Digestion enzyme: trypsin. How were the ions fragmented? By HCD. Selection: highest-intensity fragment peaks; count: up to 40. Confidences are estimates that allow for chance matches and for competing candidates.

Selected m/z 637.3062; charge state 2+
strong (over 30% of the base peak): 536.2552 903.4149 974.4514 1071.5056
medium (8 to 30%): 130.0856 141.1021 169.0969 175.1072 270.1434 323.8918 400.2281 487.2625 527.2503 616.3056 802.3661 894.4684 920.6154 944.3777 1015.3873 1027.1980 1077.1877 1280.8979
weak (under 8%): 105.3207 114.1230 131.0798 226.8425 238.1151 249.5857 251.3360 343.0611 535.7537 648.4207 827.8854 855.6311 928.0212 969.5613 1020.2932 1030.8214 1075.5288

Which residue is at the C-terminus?
Arginine (R).

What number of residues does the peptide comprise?
A total of 13 residues.

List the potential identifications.
- TTPATGEQ(+0.98)SPGAR - near certain, 99%

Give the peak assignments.
mz,ion
400.2281,y4
487.2625,y5
616.3056,y6
802.3661,y8
903.4149,y9
974.4514,y10
1071.5056,y11
536.2552,y11(2+)
527.2503,y11-H2O(2+)
175.1072,a2
141.1021,int PA-CO
169.0969,int PA
270.1434,int TPA

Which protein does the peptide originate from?
NEDD4-like E3 ubiquitin-protein ligase WWP2 (WWP2, O00308), residues 203 to 215.

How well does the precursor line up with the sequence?
By calculation the m/z is 637.3046, which means an error of +2.5 ppm.